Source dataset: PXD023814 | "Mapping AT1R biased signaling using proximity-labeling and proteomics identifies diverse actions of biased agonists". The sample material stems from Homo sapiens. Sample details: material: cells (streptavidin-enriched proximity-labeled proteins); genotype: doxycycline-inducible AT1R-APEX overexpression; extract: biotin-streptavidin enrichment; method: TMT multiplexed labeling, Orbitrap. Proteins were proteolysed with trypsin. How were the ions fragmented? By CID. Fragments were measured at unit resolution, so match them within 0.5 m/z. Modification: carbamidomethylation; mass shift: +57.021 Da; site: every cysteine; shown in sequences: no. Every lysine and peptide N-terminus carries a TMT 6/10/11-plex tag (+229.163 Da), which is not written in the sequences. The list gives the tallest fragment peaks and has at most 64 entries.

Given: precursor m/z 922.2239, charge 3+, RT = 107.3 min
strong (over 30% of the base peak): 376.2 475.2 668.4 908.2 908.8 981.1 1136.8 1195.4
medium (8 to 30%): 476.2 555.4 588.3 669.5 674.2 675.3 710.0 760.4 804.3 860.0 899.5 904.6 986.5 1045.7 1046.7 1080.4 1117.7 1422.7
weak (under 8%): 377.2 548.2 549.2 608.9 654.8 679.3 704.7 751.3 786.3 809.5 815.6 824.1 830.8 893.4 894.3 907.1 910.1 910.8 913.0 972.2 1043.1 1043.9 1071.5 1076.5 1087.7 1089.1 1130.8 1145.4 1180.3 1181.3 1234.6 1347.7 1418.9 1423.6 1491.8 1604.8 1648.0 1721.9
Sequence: VLLLPPDVSALATQAEIESIVK
Match confidence: confident, 99%
Modified residues: only the fixed ones; Formula: C121[13C]8H220N26[15N]2O37; Calculated mass: 2763.6403 Da; Error: +3.4 ppm; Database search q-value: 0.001; Source protein: Reticulon-4 (RTN4, Q9NQC3); Location: 948-969; Observed mass: 2763.650 Da; Order not shown by the fragments: V1-L3, P5-V8, S9-A10, E16-I17
Ions assigned: {"y1": 376.2, "y1 M+1": 377.2, "y2": 475.2, "y2 M+1": 476.2, "b3": 555.4, "y3": 588.3, "b4": 668.4, "b4 M+1": 669.5, "b11^2 or y10^2": 674.2, "y4": 675.3, "b12^2": 710.0, "b13^2": 760.4, "y5-H2O": 786.3, "y5": 804.3, "b14-H2O^2": 815.6, "b15^2": 860.0, "y6-H2O": 899.5, "b17-H2O^2": 972.2, "b17^2": 981.1, "b18^2": 1045.7, "b8": 1076.5, "b19^2": 1089.1, "y8": 1117.7, "b20-H2O^2": 1136.8, "b21^2": 1195.4, "b10": 1234.6, "b11": 1347.7, "b12": 1418.9, "b14": 1648.0}